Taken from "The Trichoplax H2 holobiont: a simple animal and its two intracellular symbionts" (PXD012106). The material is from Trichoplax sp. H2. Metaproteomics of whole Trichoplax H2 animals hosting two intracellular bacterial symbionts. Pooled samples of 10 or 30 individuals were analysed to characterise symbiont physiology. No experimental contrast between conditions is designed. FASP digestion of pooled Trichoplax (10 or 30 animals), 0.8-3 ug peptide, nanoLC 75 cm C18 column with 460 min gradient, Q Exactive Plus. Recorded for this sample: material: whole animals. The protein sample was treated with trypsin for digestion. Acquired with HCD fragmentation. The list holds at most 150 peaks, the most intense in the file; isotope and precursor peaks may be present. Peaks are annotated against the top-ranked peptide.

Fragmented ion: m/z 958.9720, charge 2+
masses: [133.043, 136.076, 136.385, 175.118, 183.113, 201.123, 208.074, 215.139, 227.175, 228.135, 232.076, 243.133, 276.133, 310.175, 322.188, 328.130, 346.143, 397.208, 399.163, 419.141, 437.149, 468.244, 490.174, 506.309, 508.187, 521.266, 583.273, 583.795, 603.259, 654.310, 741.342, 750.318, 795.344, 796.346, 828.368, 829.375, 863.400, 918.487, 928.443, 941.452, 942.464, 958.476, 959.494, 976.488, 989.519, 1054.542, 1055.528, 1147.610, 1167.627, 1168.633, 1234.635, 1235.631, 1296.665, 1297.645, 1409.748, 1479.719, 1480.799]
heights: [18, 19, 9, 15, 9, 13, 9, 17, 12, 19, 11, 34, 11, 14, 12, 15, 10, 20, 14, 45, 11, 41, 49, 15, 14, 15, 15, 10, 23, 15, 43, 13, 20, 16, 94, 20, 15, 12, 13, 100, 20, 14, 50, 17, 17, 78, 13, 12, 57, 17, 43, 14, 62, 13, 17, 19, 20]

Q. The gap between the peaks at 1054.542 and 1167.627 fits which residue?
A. The two peaks differ by 113.085; this matches leucine or isoleucine (L/I), residue mass 113.084.

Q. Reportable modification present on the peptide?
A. Yes, the peptide has carbamidomethylation on C3.

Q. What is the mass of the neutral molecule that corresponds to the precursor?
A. The m/z less the proton mass (1.00728), all multiplied by 2, is 1915.929 Da.

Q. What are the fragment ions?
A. 133.043 [C(cam) immonium], 136.076 [Y immonium], 183.113 [int LS-H2O], 201.123 [int LS], 215.139 [int LE-CO], 227.175 [int LL], 232.076 [int C[Carbamidomethyl]A], 243.133 [int LE], 310.175 [y2], 397.208 [y3], 419.141 [b3-H2O], 437.149 [b3], 468.244 [y4], 490.174 [b4-H2O], 508.187 [b4], 583.273 [y5], 603.259 [b5-H2O], 654.310 [y6], 741.342 [y7], 750.318 [b6], 828.368 [y8], 829.375 [y8 isotope], 863.400 [b7], 941.452 [y9], 976.488 [b8], 1054.542 [y10], 1167.627 [y11], 1168.633 [y11 isotope], 1296.665 [y12], 1409.748 [y13], 1480.799 [y14]

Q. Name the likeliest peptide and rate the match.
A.
#1 EFC[Carbamidomethyl]ALELLLSSADASYK: 0.99